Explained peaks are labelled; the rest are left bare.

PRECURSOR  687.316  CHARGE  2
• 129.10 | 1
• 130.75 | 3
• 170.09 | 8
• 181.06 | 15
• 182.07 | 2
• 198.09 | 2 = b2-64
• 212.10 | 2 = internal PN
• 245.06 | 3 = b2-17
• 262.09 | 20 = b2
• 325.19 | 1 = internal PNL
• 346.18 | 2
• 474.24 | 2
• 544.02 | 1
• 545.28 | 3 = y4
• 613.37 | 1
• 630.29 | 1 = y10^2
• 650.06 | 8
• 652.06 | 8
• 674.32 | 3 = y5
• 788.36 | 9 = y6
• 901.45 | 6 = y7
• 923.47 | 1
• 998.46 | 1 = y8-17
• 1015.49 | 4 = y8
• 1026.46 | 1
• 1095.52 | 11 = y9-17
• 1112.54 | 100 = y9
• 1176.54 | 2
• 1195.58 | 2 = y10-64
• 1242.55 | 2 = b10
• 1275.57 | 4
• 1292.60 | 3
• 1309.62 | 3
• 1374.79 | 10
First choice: NM[Oxidation]PNLNEEQRN-[Amidated]
How sure: almost certain, 99%
Modifications: oxidation on M2 and amidation on the C-terminus; Calculated mass: 1372.6154 Da; Bonds covered: 8 of 10; Protein's organism: Staphylococcus aureus; Observed mass: 1372.617 Da

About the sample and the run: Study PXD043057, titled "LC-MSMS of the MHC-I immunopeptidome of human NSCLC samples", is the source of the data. The sample was obtained from Homo sapiens. The sample: material: lung tumor tissue; clinical group: non-small cell lung carcinoma; extract: MHC class I immunoprecipitation (W6/32), eluted peptides. Proteolytic digestion was not part of the sample preparation. Note that the instrument was orbitrap.